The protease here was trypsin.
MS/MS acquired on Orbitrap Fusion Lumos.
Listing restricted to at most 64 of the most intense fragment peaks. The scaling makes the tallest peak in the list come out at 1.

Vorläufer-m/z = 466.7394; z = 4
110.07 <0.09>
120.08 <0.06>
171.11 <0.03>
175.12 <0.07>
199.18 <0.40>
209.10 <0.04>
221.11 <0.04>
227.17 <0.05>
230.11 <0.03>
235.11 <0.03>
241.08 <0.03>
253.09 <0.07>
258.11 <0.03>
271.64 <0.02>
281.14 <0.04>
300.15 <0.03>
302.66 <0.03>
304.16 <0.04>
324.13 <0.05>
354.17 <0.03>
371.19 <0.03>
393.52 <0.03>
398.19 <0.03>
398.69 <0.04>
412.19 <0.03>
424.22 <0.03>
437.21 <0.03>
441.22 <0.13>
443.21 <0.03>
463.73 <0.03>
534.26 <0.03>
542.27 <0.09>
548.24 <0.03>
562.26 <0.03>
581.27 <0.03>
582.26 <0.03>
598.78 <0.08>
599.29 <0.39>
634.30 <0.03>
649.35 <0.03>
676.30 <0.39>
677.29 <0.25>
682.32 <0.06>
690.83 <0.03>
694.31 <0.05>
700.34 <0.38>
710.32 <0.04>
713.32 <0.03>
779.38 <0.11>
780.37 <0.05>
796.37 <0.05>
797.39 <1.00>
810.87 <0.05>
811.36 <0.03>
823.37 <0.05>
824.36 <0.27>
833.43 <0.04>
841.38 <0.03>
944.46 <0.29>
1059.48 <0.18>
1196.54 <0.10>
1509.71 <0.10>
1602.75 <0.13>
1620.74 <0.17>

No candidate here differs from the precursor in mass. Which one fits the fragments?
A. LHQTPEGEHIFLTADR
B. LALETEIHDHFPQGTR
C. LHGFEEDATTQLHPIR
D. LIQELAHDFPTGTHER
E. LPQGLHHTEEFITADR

Final answer: D, LIQELAHDFPTGTHER. Series b and y, matched ions: 1 for A, 1 for B, 2 for C, 18 for D and 1 for E.

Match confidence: 0.99
Peak annotations: y7 at 797.39 | a2 at 199.18 | y5 at 599.29 | y6 at 700.34 | y8 at 944.46 | y9 at 1059.48 | y14-NH3 at 1620.74 | y3 at 441.22 | y7-H2O at 779.38 | y13 at 1509.71 | y10 at 1196.54 | y4 at 542.27 | y10++ at 598.78 | y1 at 175.12 | internal HD at 253.09 | imm. F at 120.08 | y6-H2O at 682.32 | y7-NH3 at 780.37 | y14-NH3++ at 810.87 | internal AHD at 324.13 | b2 at 227.17 | internal AH at 209.10 | y2 at 304.16 | y3++ at 221.11 | y8-H2O++ at 463.73 | y12++ at 690.83 | internal QE at 258.11 | internal LAHD at 437.21 | y11++ at 634.30 | internal IQE at 371.19 | y5++ at 300.15 | internal QE-CO at 230.11 | y5-NH3 at 582.26 | y4++ at 271.64